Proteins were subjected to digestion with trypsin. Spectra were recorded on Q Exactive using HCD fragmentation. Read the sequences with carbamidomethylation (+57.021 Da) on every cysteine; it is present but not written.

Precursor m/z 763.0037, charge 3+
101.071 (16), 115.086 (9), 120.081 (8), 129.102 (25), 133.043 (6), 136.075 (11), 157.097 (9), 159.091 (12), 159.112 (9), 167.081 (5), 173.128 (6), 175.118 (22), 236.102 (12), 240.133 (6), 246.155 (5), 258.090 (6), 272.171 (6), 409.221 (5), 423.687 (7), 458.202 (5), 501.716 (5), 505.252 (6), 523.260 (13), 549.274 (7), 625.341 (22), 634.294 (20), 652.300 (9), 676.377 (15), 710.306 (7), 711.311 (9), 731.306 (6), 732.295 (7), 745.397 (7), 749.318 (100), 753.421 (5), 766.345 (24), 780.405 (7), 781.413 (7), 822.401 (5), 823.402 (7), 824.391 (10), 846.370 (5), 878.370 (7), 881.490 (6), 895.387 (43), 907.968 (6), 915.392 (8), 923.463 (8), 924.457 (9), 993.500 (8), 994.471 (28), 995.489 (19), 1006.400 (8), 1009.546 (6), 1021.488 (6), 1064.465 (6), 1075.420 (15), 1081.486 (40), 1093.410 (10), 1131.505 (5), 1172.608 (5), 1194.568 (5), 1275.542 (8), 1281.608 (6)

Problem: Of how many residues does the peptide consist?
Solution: The peptide is 19 residues long.

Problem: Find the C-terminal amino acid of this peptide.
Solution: Arginine (R).

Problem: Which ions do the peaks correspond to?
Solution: 175.118 is y(1) +R | 246.155 is y(2) +A | 409.221 is y(3) +Y | 523.260 is y(4) +N | 652.300 is y(5) +E | 766.345 is y(6) +N | 895.387 is y(7) +E | 1081.486 is y(9) +SV | 1194.568 is y(10) +L | 1281.608 is y(11) +S | 505.252 is b(4) | 634.294 is b(5) +E | 749.318 is b(6) +D | 846.370 is b(7) +P | 423.687 is b(7)^2 | 1006.400 is b(8) +C | 878.370 is y(7)-17 | 1064.465 is y(9)-17 | 731.306 is b(6)-18 | 732.295 is b(6)-17 | 1075.420 is b(9)-18 | 1275.542 is b(11)-18 | 258.090 is PC internal | 458.202 is PCSL internal | 120.081 is immonium F | 133.043 is immonium C(cam) | 136.075 is immonium Y

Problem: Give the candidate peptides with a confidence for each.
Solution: RNSFEDPCSLSVENENYAR (99%)

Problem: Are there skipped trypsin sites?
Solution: 1; cleavage was missed after R1.